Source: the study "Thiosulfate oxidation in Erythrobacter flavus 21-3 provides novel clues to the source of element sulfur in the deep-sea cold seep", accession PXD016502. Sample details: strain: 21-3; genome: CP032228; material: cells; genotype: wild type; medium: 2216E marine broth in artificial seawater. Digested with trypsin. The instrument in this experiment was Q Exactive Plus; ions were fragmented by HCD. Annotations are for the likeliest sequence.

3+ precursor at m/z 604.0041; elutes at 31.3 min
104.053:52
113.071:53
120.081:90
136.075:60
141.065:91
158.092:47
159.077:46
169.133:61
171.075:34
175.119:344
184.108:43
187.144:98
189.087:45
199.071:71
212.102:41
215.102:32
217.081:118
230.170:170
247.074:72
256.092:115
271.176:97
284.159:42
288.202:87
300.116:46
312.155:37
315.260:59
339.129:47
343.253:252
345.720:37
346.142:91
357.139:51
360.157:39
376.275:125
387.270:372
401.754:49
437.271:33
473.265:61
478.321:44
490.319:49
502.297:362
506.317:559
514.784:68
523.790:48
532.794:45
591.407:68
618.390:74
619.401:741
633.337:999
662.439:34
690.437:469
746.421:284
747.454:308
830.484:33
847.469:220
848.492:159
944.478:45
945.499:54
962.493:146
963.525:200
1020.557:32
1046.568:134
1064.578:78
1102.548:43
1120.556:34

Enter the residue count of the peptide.
14 amino acid residues.

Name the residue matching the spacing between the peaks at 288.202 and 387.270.
Taking the difference yields 99.068, in agreement with valine (V), residue mass 99.068.

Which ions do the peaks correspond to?
633.337 -> y5; 619.401 -> b3; 506.317 -> b2; 690.437 -> b4; 387.270 -> y3; 502.297 -> y4; 175.119 -> y1; 747.454 -> b5; 746.421 -> y6; 343.253 -> b1; 847.469 -> y7; 963.525 -> b7; 230.170 -> intact tag; 962.493 -> y8; 1046.568 -> b8-H2O; 217.081 -> internal TD; 271.176 -> y2-NH3; 346.142 -> internal MDV; 141.065 -> internal GT-H2O; 288.202 -> y2; 1064.578 -> b8; 247.074 -> internal MD; 199.071 -> internal TD-H2O; 591.407 -> a3; 136.075 -> imm. Y; 315.260 -> a1; 104.053 -> imm. M; 158.092 -> y1-NH3; 159.077 -> internal GT; 189.087 -> internal TD-CO; 944.478 -> y8-H2O; 478.321 -> a2; 1102.548 -> y10-H2O; 360.157 -> internal IMD; 1120.556 -> y10; 662.439 -> a4; 215.102 -> internal DV

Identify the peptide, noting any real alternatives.
(+229.16)-LYLAGTDTIMDVIR [0.99]